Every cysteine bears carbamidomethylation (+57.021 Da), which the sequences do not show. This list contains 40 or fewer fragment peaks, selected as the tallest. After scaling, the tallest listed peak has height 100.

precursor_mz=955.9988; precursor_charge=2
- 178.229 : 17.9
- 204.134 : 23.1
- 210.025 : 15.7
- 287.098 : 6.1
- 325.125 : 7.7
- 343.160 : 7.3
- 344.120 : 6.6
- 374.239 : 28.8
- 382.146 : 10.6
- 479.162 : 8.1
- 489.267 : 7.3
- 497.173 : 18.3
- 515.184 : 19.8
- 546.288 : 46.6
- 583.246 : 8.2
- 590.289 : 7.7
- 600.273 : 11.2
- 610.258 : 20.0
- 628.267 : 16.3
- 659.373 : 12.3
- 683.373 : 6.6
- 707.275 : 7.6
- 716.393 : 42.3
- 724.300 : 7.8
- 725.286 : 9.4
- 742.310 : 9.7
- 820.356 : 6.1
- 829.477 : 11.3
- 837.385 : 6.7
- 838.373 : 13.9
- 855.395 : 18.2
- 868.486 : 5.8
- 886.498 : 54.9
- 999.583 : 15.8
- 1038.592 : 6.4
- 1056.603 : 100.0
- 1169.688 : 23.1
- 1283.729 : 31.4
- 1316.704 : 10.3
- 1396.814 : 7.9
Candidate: GGGGGGGDINIGLGLGIGDGIGK (almost certain, 99%)
Modifications: none
Chemical formula: C80H135N25O29
Monoisotopic mass: 1909.9858 Da
Precursor error: -1.4 ppm
Bond coverage: 13 of 22
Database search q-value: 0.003
Observed mass: 1909.983 Da
Residues whose order the peaks leave open: G1-D8, G20-I21, G22-K23
Peak identities: 204.134 -> y2 | 374.239 -> y4 | 489.267 -> y5 | 546.288 -> y6 | 659.373 -> y7 | 716.393 -> y8 | 829.477 -> y9 | 886.498 -> y10 | 999.583 -> y11 | 1056.603 -> y12 | 1169.688 -> y13 | 1283.729 -> y14 | 1396.814 -> y15 | 515.184 -> b8 | 628.267 -> b9 | 742.310 -> b10 | 855.395 -> b11 | 868.486 -> y10-H2O | 1038.592 -> y12-H2O | 325.125 -> b6-H2O | 382.146 -> b7-H2O | 497.173 -> b8-H2O | 610.258 -> b9-H2O | 724.300 -> b10-H2O | 725.286 -> b10-NH3 | 837.385 -> b11-H2O | 838.373 -> b11-NH3 | 600.273 -> a9 | 287.098 -> internal GGGD | 343.160 -> internal DIN

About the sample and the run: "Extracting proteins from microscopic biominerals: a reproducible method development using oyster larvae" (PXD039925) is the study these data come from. The sample was prepared from Magallana hongkongensis. Larval shell proteins resuspended in 8 M urea, reduced with TCEP, alkylated with iodoacetamide, quenched with DTT, trypsin digested, C18 desalted; nanoLC (Ultimate 3000) with Orbitrap Fusion Lumos MS/MS. enzyme=trypsin. Setup: Orbitrap Fusion Lumos, HCD.